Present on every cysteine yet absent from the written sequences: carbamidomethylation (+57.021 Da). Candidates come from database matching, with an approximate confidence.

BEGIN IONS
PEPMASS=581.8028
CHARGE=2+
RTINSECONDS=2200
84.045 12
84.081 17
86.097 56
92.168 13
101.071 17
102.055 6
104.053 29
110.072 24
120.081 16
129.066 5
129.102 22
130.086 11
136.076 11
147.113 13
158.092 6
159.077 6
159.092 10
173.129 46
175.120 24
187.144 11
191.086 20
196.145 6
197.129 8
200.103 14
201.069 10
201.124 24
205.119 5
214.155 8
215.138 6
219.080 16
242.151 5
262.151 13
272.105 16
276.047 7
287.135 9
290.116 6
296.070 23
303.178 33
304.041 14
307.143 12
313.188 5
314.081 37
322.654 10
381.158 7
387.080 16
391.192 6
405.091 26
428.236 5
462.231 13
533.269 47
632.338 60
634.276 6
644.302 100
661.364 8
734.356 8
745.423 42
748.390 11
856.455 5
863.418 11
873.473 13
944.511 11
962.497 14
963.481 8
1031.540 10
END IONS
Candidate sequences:
  MSAQLVAAESR, very high
Modified residues: none
Formula: C47H83N15O17S
Theoretical neutral mass: 1161.5812 Da
Precursor mass error: +8.5 ppm
Intensity explained: 42%
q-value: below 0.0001
From protein: Cortactin-binding protein 2 (Cttnbp2, B9EJA2)
Taxon: Mus musculus
Stretches of unproven order: none
Assigned peaks: y1+ = 175.12, y2+ = 262.15, y3+ = 391.19, y4+ = 462.23, y5+ = 533.27, y6+ = 632.34, y7+ = 745.42, y8+ = 873.47, y9+ = 944.51, y10+ = 1031.54, b2+ = 219.08, b3+ = 290.12, y1-NH3+ = 158.09, y8-NH3+ = 856.46, y8-H2O++ = 428.24, b2-H2O+ = 201.07, b3-H2O+ = 272.11, a2+ = 191.09, int. VAA = 242.15, int. SAQ = 287.14, int. AQL = 313.19, imm. E-H2O = 84.05, imm. L/I = 86.10, imm. Q = 101.07, imm. E = 102.06, imm. M = 104.05

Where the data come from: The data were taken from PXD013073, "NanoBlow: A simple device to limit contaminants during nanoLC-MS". Origin (species): Mus musculus. Conditions of this sample: material: brain tryptic digest; dose: 100 ng peptide injected. Protease for the digest: trypsin. The peptide ions were fragmented by HCD; the mass spectrometer was Q Exactive.